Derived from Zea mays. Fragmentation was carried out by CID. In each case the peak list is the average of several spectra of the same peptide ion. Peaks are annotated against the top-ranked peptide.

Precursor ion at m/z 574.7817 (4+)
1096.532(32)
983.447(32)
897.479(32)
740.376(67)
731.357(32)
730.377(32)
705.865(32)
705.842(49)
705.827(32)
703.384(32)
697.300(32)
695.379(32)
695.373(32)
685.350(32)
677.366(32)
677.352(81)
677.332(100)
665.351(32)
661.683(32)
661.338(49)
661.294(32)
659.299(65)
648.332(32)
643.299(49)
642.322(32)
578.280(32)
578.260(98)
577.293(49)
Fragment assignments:
695.373	y(6)
1096.532	y(10)
577.293	y(11) 2+ +G
648.332	y(13) 2+ +AA
705.827	y(14) 2+ +D
661.338	y(19) 3+
659.299	b(6)
677.366	y(6)-H2O
697.300	y(14)-NH3 2+
740.376	b(7)-H2O
983.447	b(9)-H2O
661.683	y(19) 3+ M+1
Top candidate: DQAKDTVKDAAGEASNKAEYGK
Confidence: 0.90
Other candidates: none in contention
Molecular formula: C95H154N28O38 | Calculated monoisotopic mass: 2295.0979 Da | Bonds covered: 7 of 21